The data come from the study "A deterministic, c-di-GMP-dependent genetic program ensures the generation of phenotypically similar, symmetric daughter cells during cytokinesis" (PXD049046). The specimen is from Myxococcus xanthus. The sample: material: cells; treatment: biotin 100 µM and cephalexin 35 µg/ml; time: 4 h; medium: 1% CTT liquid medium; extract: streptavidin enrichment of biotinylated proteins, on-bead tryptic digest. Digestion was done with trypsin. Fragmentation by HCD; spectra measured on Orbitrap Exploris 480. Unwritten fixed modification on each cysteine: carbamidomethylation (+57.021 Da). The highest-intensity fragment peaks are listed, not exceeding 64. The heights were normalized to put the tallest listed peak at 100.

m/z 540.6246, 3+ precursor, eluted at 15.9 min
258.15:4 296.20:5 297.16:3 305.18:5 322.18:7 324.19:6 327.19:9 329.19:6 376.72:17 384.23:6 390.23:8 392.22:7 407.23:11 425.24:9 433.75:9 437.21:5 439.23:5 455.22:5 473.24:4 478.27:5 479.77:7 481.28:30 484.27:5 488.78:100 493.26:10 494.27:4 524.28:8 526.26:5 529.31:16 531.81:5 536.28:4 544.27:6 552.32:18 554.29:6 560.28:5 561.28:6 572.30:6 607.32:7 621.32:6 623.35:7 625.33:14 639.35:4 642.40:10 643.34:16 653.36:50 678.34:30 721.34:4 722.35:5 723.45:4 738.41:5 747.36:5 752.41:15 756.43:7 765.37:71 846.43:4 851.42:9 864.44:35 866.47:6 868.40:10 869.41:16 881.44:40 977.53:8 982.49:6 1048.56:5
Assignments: 305.18 y3+ +SAK, 392.22 y4+ +S, 493.26 y5+ +T, 621.32 y6+ +Q, 678.34 y7+ +G, 765.37 y8+ +S, 864.44 y9+ +V, 977.53 y10+ +I, 1048.56 y11+ +A, 473.24 b6+, 572.30 b7+ +V, 643.34 b8+ +A, 756.43 b9+ +I, 747.36 y8-H2O+, 846.43 y9-H2O+, 297.16 b4-H2O+, 455.22 b6-H2O+, 554.29 b7-H2O+, 625.33 b8-H2O+, 738.41 b9-H2O+, 258.15 internal ASV
Possible peptides:
1. VGASASVAIVSGQTSSAK (confidence 0.99)
Intensity explained: 33%; Bonds covered: 10 of 17; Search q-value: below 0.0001; Protein: Deoxyribose-phosphate aldolase (deoC, Q1D0G6); Taxon: Myxococcus xanthus